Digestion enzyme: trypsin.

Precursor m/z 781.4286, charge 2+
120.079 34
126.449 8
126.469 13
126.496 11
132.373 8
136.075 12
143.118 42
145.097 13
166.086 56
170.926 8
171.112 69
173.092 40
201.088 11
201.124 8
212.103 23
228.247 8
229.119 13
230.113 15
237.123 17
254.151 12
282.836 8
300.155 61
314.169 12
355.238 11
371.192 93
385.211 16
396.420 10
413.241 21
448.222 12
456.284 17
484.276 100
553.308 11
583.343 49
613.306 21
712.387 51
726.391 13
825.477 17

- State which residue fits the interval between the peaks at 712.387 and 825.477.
  Here the gap is 113.090, a match for leucine or isoleucine (L/I) with its residue mass of 113.084.

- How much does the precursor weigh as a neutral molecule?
  1560.843 Da = 2 × (m/z − 1.00728).

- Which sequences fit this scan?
  AVEALVELASLQTAF, probability 99%

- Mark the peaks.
  - 166.086: y1
- 237.123: y2
- 171.112: b2
- 300.155: b3
- 371.192: b4
- 484.276: b5
- 583.343: b6
- 712.387: b7
- 825.477: b8
- 448.222: y4-H2O
- 143.118: a2
- 456.284: a5
- 145.097: int TA-CO
- 173.092: int TA
- 201.088: int EA
- 201.124: int SL
- 212.103: int QT-H2O
- 229.119: int VE
- 230.113: int QT
- 314.169: int EAL
- 413.241: int VEAL
- 120.079: F immonium

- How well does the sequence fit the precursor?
  The deviation from the calculated m/z of 781.4272 is +1.7 ppm.